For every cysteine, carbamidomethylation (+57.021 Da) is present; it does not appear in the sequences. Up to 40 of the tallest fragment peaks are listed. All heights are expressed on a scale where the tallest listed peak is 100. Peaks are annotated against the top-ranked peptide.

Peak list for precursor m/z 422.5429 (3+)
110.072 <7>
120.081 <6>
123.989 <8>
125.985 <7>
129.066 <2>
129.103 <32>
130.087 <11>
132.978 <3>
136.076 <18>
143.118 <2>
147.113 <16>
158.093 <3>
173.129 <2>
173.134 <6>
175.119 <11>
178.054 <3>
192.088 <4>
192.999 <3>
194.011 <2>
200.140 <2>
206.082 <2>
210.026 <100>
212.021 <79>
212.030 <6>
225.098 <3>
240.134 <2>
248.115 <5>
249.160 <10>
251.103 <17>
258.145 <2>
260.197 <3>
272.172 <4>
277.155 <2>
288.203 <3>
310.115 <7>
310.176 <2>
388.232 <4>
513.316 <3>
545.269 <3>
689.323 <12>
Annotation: 175.12 is y1 | 388.23 is y3 | 689.32 is y6 | 158.09 is y1-NH3 | 251.10 is a2 | 136.08 is immonium Y
Matches: {"DYVAKGEDVNR": "70%", "VRDSGSSGLMEK": "10%", "anything else": "20%"}
The evidence is split between these peptides.

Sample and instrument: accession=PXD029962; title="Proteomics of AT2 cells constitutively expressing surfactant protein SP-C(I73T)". The biological material was derived from Mus musculus. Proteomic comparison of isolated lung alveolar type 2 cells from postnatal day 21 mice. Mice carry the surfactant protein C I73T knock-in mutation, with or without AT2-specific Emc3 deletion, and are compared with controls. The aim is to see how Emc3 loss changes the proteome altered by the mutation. Sample details: strain: C57BL/6J; material: isolated lung alveolar type 2 cells; genotype: wild type (WT/CreERT). Digestion: trypsin. For these measurements the instrument was Q Exactive HF and fragmentation was done by HCD.